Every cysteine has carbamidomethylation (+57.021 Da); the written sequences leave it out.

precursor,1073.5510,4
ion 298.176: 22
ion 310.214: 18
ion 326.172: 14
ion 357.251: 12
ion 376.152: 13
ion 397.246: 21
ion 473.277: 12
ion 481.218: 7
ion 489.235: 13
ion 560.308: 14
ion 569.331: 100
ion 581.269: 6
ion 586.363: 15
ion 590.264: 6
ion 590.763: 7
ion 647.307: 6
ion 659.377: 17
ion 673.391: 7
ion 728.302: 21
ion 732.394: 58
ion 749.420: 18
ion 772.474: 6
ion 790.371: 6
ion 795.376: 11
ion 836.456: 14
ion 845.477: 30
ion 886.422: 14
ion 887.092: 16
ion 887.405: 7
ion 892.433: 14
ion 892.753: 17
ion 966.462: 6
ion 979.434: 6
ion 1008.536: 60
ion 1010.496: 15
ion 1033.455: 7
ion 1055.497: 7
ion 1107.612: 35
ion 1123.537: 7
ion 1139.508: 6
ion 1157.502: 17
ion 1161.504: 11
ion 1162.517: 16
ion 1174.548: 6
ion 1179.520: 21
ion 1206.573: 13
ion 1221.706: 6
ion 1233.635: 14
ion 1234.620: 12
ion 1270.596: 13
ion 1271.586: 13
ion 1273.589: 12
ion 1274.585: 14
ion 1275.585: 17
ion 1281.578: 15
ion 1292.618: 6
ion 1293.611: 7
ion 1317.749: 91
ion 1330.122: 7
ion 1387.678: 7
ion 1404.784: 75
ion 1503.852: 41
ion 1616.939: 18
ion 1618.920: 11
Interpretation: no peptide assigned

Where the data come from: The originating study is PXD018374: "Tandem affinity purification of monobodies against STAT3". Sample origin: Homo sapiens. The data come from Q Exactive.